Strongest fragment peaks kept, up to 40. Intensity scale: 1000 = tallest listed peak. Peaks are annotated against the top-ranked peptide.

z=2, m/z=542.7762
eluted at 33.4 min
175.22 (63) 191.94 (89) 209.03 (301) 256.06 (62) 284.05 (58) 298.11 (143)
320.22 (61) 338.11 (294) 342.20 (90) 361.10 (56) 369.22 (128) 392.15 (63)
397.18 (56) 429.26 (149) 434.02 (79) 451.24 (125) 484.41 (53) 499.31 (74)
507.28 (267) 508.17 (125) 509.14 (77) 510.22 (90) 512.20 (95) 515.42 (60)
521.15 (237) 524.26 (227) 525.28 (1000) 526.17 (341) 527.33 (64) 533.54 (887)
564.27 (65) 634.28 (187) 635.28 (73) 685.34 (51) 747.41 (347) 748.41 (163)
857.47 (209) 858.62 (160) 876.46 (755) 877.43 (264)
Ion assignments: 392.15 (y3); 521.15 (y4); 634.28 (y5); 747.41 (y6); 876.46 (y7); 507.28 (y8(2+)); 209.03 (b2); 338.11 (b3); 451.24 (b4); 564.27 (b5); 320.22 (b3-H2O); 533.54 (prec-H2O(2+)); 635.28 (y5 13C); 748.41 (y6 13C); 877.43 (y7 13C)
Top candidate: AHEIIENMK 99%
Mods: none
Mass error: -0.4 ppm
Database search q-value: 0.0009
Order not shown by the fragments: N7-K9

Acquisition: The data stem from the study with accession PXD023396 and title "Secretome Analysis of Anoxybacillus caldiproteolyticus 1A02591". Sample organism: Thermaerobacillus caldiproteolyticus. Experimental condition: strain: 1A02591; material: culture supernatant (secretome); medium: casein medium (0.3% casein, 0.2% yeast extract, artificial seawater, pH 7.5); time: 12 h growth at 55°C; extract: TCA/acetone precipitated proteins, trypsin digest; genome: JAEILW000000000. Protease used: trypsin. Acquired on LTQ Orbitrap Elite with CID. Expect fragment mass errors of up to 0.5 m/z.